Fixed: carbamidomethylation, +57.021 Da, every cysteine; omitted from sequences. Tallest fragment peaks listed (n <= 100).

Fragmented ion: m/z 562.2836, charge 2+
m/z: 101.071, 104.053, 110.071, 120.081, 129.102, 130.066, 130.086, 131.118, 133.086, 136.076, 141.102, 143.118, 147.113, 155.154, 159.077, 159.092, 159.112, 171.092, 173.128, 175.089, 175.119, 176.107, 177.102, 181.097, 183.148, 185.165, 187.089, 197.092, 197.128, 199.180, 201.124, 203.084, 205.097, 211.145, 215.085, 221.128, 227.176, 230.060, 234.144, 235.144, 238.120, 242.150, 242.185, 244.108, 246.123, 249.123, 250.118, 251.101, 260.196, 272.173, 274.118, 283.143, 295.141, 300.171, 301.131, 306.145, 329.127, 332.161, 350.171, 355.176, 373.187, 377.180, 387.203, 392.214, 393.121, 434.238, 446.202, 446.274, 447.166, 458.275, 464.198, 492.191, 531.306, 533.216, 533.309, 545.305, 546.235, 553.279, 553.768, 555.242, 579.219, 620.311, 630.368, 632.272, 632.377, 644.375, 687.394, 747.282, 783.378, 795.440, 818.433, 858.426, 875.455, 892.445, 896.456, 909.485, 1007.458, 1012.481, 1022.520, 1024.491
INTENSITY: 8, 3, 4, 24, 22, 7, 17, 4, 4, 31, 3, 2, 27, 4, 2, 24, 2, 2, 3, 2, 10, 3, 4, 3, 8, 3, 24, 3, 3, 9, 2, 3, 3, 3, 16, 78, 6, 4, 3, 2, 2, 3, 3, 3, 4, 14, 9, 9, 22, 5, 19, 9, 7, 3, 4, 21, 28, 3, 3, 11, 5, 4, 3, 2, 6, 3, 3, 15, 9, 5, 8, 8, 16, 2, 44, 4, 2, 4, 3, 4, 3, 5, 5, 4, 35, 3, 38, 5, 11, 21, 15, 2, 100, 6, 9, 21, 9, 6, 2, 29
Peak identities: [(175.119, "y1 +R"), (531.306, "y4 +GWI"), (630.368, "y5 +V"), (687.394, "y6 +G"), (818.433, "y7 +M"), (875.455, "y8 +G"), (1022.520, "y9 +F"), (249.123, "b2 +TF"), (306.145, "b3 +G"), (858.426, "y8-NH3"), (221.128, "a2"), (553.279, "parent-H2O 2+"), (553.768, "parent-NH3 2+"), (104.053, "imm M"), (120.081, "imm F"), (159.092, "imm W")]
Assignment: TFGMGVGWIR 90%
Chemical formula: C52H78N14O12S
Precursor mass error: -10.5 ppm
Matched intensity: 34%
Bond coverage: 7 of 9
Source protein: Immunoglobulin heavy variable 8-8 (Ighv8-8, A0A0A6YXQ0)
Residues: 50-59
Precursor neutral mass: 1122.553 Da
Order not shown by the fragments: G7-I9

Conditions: The sample was obtained from Mus musculus. Sample details: material: testis; genotype: wild type; treatment: anti-DNALI1 immunoprecipitation; extract: anti-DNALI1 immunoprecipitate; method: Orbitrap Fusion HCD DDA. Digestion of the proteins employed trypsin. Fragment m/z values are singly charged equivalents where a charge could be assigned, and as recorded otherwise.